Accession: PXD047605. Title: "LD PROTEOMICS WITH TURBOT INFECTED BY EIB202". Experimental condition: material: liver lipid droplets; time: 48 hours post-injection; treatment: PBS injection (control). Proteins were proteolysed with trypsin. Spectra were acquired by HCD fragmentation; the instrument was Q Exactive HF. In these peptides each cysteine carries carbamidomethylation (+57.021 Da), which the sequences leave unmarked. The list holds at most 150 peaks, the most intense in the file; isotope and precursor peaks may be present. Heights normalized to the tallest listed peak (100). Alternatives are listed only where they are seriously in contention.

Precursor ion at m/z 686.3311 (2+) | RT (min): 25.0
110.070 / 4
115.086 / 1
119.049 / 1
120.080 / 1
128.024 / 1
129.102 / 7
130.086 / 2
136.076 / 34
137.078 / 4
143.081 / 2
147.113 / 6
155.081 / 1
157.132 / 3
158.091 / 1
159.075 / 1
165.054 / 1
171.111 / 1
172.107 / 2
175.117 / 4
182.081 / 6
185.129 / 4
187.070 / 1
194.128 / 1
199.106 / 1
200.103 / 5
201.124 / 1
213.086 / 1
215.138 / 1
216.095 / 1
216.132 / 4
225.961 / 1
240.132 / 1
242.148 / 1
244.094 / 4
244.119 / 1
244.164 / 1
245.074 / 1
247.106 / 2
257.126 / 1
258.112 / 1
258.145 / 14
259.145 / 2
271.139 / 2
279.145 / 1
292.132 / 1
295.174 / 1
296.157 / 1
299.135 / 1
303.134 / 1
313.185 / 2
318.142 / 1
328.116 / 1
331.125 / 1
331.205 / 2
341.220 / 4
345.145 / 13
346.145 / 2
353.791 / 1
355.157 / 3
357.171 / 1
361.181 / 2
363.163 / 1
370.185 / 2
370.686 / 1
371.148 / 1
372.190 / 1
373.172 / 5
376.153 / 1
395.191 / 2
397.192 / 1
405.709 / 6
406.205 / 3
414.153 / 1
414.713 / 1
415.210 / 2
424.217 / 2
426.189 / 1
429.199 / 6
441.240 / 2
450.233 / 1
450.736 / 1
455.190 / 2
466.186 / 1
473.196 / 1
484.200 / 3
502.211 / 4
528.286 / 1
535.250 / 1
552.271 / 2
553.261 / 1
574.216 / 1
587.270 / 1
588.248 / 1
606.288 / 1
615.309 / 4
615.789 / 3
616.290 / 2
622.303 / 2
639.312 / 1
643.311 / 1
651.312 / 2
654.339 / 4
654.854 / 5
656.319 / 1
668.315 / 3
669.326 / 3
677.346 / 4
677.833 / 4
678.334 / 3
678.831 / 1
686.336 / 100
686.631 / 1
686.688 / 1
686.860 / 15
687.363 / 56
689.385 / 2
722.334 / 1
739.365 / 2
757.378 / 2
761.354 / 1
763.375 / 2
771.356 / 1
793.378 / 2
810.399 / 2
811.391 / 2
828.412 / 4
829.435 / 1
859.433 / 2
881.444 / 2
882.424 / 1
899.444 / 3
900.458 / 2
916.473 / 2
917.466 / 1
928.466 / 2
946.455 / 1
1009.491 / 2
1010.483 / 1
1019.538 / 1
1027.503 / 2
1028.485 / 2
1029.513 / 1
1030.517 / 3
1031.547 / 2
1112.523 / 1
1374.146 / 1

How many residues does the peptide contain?
12 residues.

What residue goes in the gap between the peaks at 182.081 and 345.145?
The separation is 163.064, consistent with tyrosine (Y) at residue mass 163.063.

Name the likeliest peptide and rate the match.
1. QALQQSTAAQYY (very strong, 99%)

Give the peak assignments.
  136.076 imm. Y
  345.145 y2
  182.081 y1
  200.103 b2
  828.412 b8
  137.078 imm. Y isotope
  899.444 b9
  811.391 b8-NH3
  1027.503 b10
  346.145 y2 isotope
  552.271 b5-NH3
  1009.491 b10-H2O
  313.185 b3
  739.365 b7-H2O
  424.217 b4-NH3
  441.240 b4
  810.399 b8-H2O
  881.444 b9-H2O
  271.139 internal AAQ
  757.378 b7
  172.107 a2
  455.190 y3-H2O
  639.312 b6-NH3
  882.424 b9-NH3
  656.319 b6
  473.196 y3
  363.163 internal AQY
  295.174 b3-H2O
  296.157 b3-NH3